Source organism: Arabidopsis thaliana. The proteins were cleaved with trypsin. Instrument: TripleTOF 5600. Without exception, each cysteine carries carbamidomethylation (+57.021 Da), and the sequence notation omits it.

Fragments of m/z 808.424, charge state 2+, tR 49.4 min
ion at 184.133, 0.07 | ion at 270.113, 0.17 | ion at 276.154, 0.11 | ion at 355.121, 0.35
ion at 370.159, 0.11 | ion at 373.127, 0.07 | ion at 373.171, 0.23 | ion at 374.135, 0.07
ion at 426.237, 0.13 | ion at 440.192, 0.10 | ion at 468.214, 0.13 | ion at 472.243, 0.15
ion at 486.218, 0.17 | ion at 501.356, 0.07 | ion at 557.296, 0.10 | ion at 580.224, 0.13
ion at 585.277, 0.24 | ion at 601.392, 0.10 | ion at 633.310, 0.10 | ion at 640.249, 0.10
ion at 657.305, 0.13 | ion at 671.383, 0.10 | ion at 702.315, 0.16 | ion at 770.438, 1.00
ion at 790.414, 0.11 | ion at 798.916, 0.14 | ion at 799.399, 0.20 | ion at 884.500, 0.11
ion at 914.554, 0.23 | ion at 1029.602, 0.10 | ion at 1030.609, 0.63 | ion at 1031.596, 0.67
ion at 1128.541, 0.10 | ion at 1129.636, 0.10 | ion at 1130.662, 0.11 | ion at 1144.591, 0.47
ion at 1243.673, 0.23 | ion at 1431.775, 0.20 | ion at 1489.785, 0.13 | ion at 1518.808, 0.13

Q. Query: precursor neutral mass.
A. Using (m/z − 1.00728) × 2, the mass is 1614.833 Da.

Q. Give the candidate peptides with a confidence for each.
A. PSTSVDDALELLVEK
Match probability: 0.99
Other contenders: n/a

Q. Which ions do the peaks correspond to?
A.
276.154,y_2
601.392,y_5
914.554,y_8
1029.602,y_9
1144.591,y_10
1243.673,y_11
1431.775,y_13
1518.808,y_14
373.171,b_4
472.243,b_5
1128.541,b_11